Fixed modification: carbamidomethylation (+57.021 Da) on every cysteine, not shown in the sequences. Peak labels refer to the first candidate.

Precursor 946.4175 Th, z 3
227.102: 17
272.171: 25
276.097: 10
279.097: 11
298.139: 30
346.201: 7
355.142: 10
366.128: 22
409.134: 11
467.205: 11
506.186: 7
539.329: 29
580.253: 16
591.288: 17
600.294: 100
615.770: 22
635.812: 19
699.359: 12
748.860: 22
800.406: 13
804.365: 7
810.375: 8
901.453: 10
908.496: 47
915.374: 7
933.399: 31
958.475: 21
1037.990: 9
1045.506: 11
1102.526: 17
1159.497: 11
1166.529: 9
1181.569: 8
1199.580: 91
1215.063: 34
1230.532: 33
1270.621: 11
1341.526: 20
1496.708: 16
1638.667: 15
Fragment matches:
| m/z | ion |
|---|---|
| 227.102 | int(PE) |
| 272.171 | y2 |
| 276.097 | b2-H2O |
| 279.097 | int(YD) |
| 298.139 | int(PEA) |
| 355.142 | int(PPC) |
| 409.134 | b3 |
| 506.186 | b4 |
| 539.329 | y5 |
| 591.288 | y12-H2O++ |
| 600.294 | y12++ |
| 635.812 | y13++ |
| 699.359 | y6 |
| 748.860 | y15++ |
| 800.406 | y7 |
| 810.375 | y23+++ |
| 901.453 | y8 |
| 958.475 | y9 |
| 1037.990 | y20++ |
| 1045.506 | y10 |
| 1102.526 | y11 |
| 1166.529 | y22++ |
| 1181.569 | y12-H2O |
| 1199.580 | y12 |
| 1215.063 | y23++ |
| 1270.621 | y13 |
| 1341.526 | b11 |
| 1496.708 | y15 |
| 1638.667 | b14 |
Sequences that fit: {"(+43.01)-SYDPPCPGHWTPEAPGSGTTCPGLPR": "99%"}
Mods: carbamylation on the N-terminus; Explained intensity: 74%; Bonds covered: 14 of 25; Protein: Nucleolar protein 3 (NOL3, O60936); Position in protein: 104-129; Species: Homo sapiens; Stretches of unproven order: S1-D3, P5-C6, P7-T11, P12-E13, P22-L24, P25-R26

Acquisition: The sample material stems from Homo sapiens. Sample conditions: strain: BT-474; material: cultured breast cancer cells; extract: full proteome, hydrophilic strong anion exchange fractionation; fraction: 10. The enzyme used for digestion was trypsin. Frag. method: HCD.